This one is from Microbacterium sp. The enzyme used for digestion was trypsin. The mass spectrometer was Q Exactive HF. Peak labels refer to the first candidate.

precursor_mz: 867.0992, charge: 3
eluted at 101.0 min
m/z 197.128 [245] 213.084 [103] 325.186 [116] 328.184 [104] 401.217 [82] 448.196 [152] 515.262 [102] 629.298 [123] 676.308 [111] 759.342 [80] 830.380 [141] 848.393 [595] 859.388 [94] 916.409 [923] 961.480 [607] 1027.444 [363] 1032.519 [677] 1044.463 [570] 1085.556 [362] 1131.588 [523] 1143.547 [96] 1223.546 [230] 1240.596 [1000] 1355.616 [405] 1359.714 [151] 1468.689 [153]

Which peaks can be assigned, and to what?
ion	m/z
y3 +PER	401.217
y5 +GG	515.262
y6 +N	629.298
y8 +TE	859.388
y9 +G	916.409
y10 +Q	1044.463
y11 +V	1143.547
y12 +P	1240.596
y13 +D	1355.616
y14 +L	1468.689
b3 +FYH	448.196
b5 +LD	676.308
b7 +TA	848.393
b8 +I	961.480
b9 +A	1032.519
b10 +V	1131.588
b12 +LD	1359.714
y10-17	1027.444
y12-17	1223.546
b6-18	759.342
b7-18	830.380
PV internal	197.128
PVQ internal	325.186
VLD internal	328.184

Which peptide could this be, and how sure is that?
FYHLDTAIAVLDPVQGTENGGPER, 0.99

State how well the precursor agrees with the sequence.
The theoretical m/z is 867.0978, which gives an error of +1.7 ppm.

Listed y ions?
y3, y5, y6, y8, y9, y10, y11, y12, y13 and y14.

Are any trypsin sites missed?
Count: 0.